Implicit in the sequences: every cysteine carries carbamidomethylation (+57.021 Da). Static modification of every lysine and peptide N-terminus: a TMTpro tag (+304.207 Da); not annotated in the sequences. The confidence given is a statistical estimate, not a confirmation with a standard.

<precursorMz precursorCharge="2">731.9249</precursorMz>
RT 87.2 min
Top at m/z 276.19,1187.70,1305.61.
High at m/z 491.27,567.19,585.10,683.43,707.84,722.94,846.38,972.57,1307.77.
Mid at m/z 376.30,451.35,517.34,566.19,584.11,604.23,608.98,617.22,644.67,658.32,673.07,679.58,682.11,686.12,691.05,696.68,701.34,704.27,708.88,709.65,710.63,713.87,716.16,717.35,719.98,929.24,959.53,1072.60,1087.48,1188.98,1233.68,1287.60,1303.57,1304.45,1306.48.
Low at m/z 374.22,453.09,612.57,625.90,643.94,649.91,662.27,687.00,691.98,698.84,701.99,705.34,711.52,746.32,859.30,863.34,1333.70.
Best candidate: ADLLELIDTR
Est. probability: 0.75
Next best: ADLLELLDTR 0.25
I/L variants: identical fragment masses.
Observed mass: 1461.835 Da
Peak annotations under the best match:
1187.70: b8
276.19: y2
972.57: y8
491.27: b2
846.38: b5
722.94: precursor-H2O^2
959.53: b6
717.35: b4
1072.60: b7
617.22: y5
1087.48: y9
604.23: b3
376.30: b1
746.32: y6
859.30: y7

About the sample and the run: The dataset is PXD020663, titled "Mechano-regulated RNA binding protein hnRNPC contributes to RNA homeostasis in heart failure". Species sampled: Homo sapiens. Proteins were proteolysed with trypsin. Which instrument and fragmentation? Orbitrap Fusion Lumos and CID. Low-resolution MS/MS; allow 0.5 m/z on fragment masses.